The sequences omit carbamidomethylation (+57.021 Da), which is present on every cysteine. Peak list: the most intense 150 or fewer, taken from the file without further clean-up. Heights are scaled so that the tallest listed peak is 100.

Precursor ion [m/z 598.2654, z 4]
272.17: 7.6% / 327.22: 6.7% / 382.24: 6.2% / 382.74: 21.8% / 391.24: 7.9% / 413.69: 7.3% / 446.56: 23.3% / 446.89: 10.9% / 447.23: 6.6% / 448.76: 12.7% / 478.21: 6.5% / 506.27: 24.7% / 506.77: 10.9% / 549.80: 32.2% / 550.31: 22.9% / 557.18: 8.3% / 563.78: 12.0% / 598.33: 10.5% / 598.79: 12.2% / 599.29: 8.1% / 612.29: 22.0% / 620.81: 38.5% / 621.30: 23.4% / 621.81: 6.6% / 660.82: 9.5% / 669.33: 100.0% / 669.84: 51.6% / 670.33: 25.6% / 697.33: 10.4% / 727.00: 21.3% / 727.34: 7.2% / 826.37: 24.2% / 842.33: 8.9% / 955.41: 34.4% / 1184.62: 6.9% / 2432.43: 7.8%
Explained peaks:
272.17,y2+ +PR
327.22,y5++ +PKR
391.24,y6++ +Q
448.76,y7++ +D
506.27,y8++ +D
563.78,y9++ +D
620.81,y10++ +N
669.33,y11++ +P
446.56,y11+++
382.74,y6-NH3++
612.29,y10-NH3++
660.82,y11-NH3++
697.33,b6-H3PO4+
826.37,b7-H3PO4+
413.69,b7-H3PO4++
955.41,b8-H3PO4+
478.21,b8-H3PO4++
557.18,int(PNDDD)
446.89,y11+++ M+1
447.23,y11+++ M+2
506.77,y8++ M+1
669.84,y11++ M+1
670.33,y11++ M+2
Proposed peptide: INS(+79.97)RDEEEPNDDDQPKRPR
Probability correct: 0.99
Modifications: phosphorylation on S3
Calculated mass: 2389.0296 Da
Error: +1.2 ppm
Explained intensity: 73%
Backbone bonds with an ion: 8 of 18
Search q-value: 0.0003
Source protein: IWS1-like protein (F13B12.1, Q19375)
Residues: 402-420
Protein's organism: Caenorhabditis elegans
Residues the ladder does not order: I1-E8, P15-R17, P18-R19

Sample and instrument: Source species: Caenorhabditis elegans. Conditions of this sample: material: whole animals, neuronal proteins labelled by TurboID; genotype: pan-neuronal pkc-1(A160E) gain of function; pan-neuronal TurboID; time: young adult; extract: streptavidin-enriched proteins, phosphopeptides. Proteins were cut into peptides with trypsin. Fragment spectra were generated by HCD and measured on Q Exactive HF.